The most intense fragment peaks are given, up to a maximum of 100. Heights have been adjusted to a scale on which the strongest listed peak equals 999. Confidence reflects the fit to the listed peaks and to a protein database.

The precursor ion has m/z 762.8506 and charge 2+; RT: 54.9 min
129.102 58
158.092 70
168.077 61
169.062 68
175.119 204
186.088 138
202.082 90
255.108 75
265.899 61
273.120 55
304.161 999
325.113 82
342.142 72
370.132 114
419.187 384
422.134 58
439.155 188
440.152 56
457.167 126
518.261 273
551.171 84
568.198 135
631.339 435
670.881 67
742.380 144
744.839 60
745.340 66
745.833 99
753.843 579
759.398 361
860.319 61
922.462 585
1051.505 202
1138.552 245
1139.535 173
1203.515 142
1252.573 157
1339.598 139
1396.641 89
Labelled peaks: {"175.119": "y1 +R", "304.161": "y2 +E", "419.187": "y3 +D", "518.261": "y4 +V", "631.339": "y5 +L", "759.398": "y6 +Q", "922.462": "y7 +Y", "1051.505": "y8 +E", "1138.552": "y9 +S", "1252.573": "y10 +N", "1339.598": "y11 +S", "1396.641": "y12 +G", "186.088": "b2 +QG", "273.120": "b3 +S", "742.380": "y6-NH3", "168.077": "b2-H2O", "169.062": "b2-NH3", "255.108": "b3-H2O", "370.132": "b4-NH3", "457.167": "b5-NH3", "1203.515": "b11-H2O", "158.092": "a2", "753.843": "parent-H2O^2+", "202.082": "internal-SN"}
Suggested sequence: QGSNSEYQLVDER
Confidence in the match: high, 99%
Modifications: none
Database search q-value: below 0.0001
Observed mass: 1523.687 Da
Residues whose order the peaks leave open: none

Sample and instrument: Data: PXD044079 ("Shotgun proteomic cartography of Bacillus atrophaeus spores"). This one is from Bacillus atrophaeus ATCC 9372. Conditions of this sample: strain: ATCC 9372; material: spores; extract: SDS-PAGE single band, trypsin digest. Enzymatic digestion was performed using trypsin. Data were collected on Q Exactive HF.